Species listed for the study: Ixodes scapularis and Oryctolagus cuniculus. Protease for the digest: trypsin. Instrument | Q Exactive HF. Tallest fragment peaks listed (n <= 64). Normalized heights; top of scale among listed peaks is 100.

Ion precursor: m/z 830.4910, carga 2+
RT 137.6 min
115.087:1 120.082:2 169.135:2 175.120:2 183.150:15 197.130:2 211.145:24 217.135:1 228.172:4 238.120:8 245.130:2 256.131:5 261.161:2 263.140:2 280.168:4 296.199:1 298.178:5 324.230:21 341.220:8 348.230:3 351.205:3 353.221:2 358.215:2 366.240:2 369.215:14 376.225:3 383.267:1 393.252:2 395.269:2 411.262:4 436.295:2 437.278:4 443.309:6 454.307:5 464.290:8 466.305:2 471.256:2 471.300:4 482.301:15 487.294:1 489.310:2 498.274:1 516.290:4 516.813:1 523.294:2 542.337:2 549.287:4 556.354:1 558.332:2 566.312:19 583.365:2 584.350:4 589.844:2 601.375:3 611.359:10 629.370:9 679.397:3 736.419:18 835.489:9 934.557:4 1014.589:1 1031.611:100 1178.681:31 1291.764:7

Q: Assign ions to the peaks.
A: 120.082 [imm. F], 169.135 [int(PV-CO)], 175.120 [y(1)], 183.150 [int(PL-CO)], 197.130 [int(PV)], 211.145 [int(PL)], 217.135 [int(FP-CO)], 238.120 [b(3)-H2O], 245.130 [int(FP)], 256.131 [b(3)], 261.161 [int(LF)], 280.168 [int(SPL-H2O)], 296.199 [int(PVV)], 298.178 [int(SPL)], 324.230 [int(PLL)], 341.220 [a(4)], 351.205 [b(4)-H2O], 353.221 [int(PVVG)], 358.215 [int(LFP)], 369.215 [b(4)], 411.262 [int(SPLL)], 454.307 [a(5)], 464.290 [b(5)-H2O], 466.305 [int(PVVGI)], 471.300 [int(PLLF)], 482.301 [b(5)], 549.287 [y(4)-NH3], 566.312 [y(4)], 589.844 [y(10)++], 601.375 [a(6)], 611.359 [b(6)-H2O], 629.370 [b(6)], 679.397 [y(5)], 736.419 [y(6)], 835.489 [y(7)], 934.557 [y(8)], 1014.589 [y(9)-NH3], 1031.611 [y(9)], 1178.681 [y(10)], 1291.764 [y(11)]

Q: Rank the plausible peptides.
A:
  ASPLLFPVVGIPFFR	confident